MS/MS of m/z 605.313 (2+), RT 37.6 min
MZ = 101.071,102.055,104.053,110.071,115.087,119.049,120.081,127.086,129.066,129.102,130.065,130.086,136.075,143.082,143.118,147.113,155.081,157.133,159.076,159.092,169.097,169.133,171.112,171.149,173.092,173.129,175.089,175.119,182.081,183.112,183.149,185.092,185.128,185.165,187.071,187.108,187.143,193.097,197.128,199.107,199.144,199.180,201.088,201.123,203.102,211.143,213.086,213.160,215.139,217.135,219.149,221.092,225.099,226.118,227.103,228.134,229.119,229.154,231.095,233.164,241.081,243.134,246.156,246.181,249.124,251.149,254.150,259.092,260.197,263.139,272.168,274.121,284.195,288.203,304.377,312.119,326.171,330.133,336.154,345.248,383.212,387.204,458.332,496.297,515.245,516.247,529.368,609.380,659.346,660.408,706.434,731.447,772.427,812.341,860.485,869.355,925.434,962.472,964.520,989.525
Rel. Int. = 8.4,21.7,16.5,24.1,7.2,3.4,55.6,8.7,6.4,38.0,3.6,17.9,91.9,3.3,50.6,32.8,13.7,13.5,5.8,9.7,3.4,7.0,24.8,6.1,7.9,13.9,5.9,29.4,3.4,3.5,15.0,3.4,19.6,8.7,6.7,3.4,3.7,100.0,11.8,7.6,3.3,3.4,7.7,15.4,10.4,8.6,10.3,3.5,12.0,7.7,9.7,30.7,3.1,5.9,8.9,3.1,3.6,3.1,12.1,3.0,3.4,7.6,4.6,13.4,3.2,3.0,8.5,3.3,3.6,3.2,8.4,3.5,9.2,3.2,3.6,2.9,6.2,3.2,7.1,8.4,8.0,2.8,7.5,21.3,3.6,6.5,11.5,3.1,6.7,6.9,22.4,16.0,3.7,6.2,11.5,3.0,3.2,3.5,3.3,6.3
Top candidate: GYEEAMALVVK, probability 99%
Modifications: none; Formula: C54H88N12O17S; Share of listed intensity explained: 39%; Bonds covered: 9 of 10; Protein match: Beta-lactamase-related domain-containing protein (PCOR1329_LOCUS11940, A0ABN9QHE2); Observed mass: 1208.611 Da; Order taken from the database: G1-Y2
Peak annotations:
102.055	imm(E)
104.053	imm(M)
129.102	y1-H2O
130.086	y1-NH3
136.075	imm(Y)
147.113	y1
193.097	a2
221.092	b2
229.154	y2-NH3
246.181	y2
274.121	internal AMA
284.195	internal ALV
345.248	y3
387.204	internal AMAL
458.332	y4
529.368	y5
660.408	y6
731.447	y7
860.485	y8
989.525	y9

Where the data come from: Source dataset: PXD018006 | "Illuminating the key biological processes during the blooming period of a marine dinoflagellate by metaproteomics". Sample source (organism): Prorocentrum donghaiense. Conditions of this sample: material: cells (field phytoplankton); setting: coastal sea, dinoflagellate bloom area; extract: tryptic peptides, high-pH reversed-phase fraction. Digestion: trypsin. Fragmentation by HCD; spectra measured on Q Exactive HF.